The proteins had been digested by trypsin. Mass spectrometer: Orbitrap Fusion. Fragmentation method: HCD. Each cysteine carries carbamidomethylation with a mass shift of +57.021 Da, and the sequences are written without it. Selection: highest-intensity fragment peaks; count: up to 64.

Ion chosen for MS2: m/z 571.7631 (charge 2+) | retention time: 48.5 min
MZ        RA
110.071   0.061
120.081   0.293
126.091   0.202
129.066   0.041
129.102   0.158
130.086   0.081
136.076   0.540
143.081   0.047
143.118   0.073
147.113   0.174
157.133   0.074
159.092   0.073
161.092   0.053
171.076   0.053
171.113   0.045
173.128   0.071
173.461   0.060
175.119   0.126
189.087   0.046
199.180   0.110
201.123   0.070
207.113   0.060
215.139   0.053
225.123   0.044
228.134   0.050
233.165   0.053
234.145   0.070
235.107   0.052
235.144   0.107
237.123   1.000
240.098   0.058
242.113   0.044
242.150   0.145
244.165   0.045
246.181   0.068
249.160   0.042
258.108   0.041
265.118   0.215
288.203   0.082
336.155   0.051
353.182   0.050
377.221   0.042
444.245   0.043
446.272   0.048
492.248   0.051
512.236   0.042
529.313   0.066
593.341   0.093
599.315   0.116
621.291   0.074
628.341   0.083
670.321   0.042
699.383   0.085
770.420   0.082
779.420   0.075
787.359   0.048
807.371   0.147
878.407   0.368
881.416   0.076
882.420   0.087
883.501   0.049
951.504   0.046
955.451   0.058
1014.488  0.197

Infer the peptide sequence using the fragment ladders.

Precursor m/z 571.7631 at 2+ works out to 1141.512 Da neutral mass.

Reading from the C-terminal end, the y series starts at water plus a proton (19.018):
y1 147.113: +128.095 = K
y2 246.181: +99.068 = V
y3 377.221: +131.040 = M
y4 492.248: +115.027 = D
y5 621.291: +129.043 = E
y6 807.371: +186.080 = W
y7 878.407: +71.036 = A
From the end of the y ladder to the whole peptide (MH+): 264.11 = possibly T + Y

Stepping through the b ions from the N-terminus, beginning from a proton (1.007):
b2 265.118: +264.111 = possibly T + Y
b3 336.155: +71.037 = A

Partial sequence: [gap 264.111]AWEDMVK.

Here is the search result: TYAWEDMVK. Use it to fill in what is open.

Gap 264.111 -> TY (264.111)
The peptide's calculated mass is 1141.511 Da.

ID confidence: 99%
Peak annotations:
mz,ion
129.102,y1-H2O
130.086,y1-NH3
136.076,Imm-Y
147.113,y1
159.092,Imm-W
207.113,YA-CO internal
235.107,YA internal
237.123,a2
246.181,y2
265.118,b2
336.155,b3
377.221,y3
492.248,y4
512.236,y8-H2O++
621.291,y5
807.371,y6
878.407,y7